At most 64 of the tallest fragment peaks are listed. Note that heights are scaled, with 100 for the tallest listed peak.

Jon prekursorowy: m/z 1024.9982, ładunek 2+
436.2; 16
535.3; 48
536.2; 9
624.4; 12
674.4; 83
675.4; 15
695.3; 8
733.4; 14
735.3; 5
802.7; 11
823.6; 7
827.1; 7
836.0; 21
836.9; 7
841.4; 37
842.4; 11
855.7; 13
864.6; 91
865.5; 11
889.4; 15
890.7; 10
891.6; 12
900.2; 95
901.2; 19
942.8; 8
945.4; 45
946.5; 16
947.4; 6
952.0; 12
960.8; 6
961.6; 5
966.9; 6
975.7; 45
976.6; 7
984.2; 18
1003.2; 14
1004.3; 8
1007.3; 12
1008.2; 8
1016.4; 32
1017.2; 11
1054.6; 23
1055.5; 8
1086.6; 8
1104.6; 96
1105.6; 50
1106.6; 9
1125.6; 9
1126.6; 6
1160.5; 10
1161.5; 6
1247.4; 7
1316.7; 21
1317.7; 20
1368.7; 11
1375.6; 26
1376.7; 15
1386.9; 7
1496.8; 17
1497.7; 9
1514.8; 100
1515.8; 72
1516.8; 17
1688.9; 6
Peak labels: 674.4 -> y6; 802.7 -> y7; 889.4 -> y8; 1104.6 -> y10; 1316.7 -> y12; 1514.8 -> y14; 864.6 -> y16^2; 900.2 -> y17^2; 975.7 -> y18^2; 535.3 -> b5; 733.4 -> b7; 945.4 -> b9; 1160.5 -> b11; 1247.4 -> b12; 624.4 -> b12^2; 1375.6 -> b13; 1688.9 -> b16; 952.0 -> b18^2; 1086.6 -> y10-H2O; 1496.8 -> y14-H2O; 827.1 -> y15-H2O^2; 855.7 -> y16-H2O^2; 836.0 -> y15^2 or b16-H2O^2; 1016.4 -> prec-H2O^2; 536.2 -> b5 13C; 675.4 -> y6 13C; 946.5 -> b9 13C; 1105.6 -> y10 13C; 1161.5 -> b11 13C; 1317.7 -> y12 13C; 1376.7 -> b13 13C; 1515.8 -> y14 13C
Leading candidate: VC(+47.98)AGRPTPDSQSKPSETLK
Estimated probability: 0.90
Other candidates: none close
Modified residues: trioxidation on C2 | Calculated monoisotopic mass: 2047.9844 Da | Mass error: -1.3 ppm | Bonds covered: 11 of 18 | Protein: Synaptojanin-1 (Synj1, Q8CHC4) | Organism: Mus musculus | Observed mass: 2047.982 Da | Residues the ladder does not order: G4-R5, P6-T7, P8-D9, S10-Q11, P14-E16, T17-L18

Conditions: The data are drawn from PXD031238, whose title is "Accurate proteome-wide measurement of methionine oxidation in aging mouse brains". Sample origin: Mus musculus. Recorded for this sample: strain: C57BL/6; material: brain cortex. The sample was digested using trypsin. MS2 spectra: CID, acquired on Orbitrap Fusion Lumos. MS2 resolution: low (0.5 m/z tolerance).